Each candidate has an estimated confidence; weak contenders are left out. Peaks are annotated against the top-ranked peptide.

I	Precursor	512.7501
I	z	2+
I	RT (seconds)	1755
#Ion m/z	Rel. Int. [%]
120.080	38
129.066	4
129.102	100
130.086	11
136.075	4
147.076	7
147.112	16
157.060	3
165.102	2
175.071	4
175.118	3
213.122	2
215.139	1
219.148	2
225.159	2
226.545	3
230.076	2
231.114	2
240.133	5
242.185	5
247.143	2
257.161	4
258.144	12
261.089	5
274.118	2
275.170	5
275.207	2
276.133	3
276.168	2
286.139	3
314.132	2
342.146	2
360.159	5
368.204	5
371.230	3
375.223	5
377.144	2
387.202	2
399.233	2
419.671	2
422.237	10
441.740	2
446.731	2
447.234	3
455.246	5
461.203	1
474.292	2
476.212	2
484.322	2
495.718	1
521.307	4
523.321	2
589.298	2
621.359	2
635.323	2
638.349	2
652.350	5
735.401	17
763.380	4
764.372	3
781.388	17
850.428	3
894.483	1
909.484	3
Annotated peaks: [(147.112, "y1 +K"), (375.223, "y3 +VE"), (474.292, "y4 +V"), (621.359, "y5 +F"), (735.401, "y6 +N"), (368.204, "y6^2"), (850.428, "y7 +D"), (175.071, "b2 +SS"), (129.102, "y1-H2O"), (130.086, "y1-NH3"), (258.144, "y2-H2O"), (157.060, "b2-H2O"), (147.076, "a2"), (377.144, "int. DNF"), (476.212, "int. DNFV"), (120.080, "immonium F")]
Potential peptides:
1) SSDNFVVEK (near certain)
Molecular formula: C44H69N11O17
Theoretical neutral mass: 1023.4873 Da
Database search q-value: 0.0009
Species: Fervidobacterium pennivorans
Neutral mass: 1023.486 Da
Order not fixed by the main ion series: V7-E8
Looks chimeric with: LKEMVFQK, charge 2, m/z 511.79; its peaks: b2 242.185, y2 275.170, b3 371.230, y3 422.237, y4 521.307, y5 652.350, y6 781.388, y7 909.484

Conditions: Sample: Fervidobacterium pennivorans DSM 9078. Experimental condition: strain: DSM 9078; genome: CP003260. Protein cleavage by trypsin. These spectra were measured on Orbitrap Exploris 480.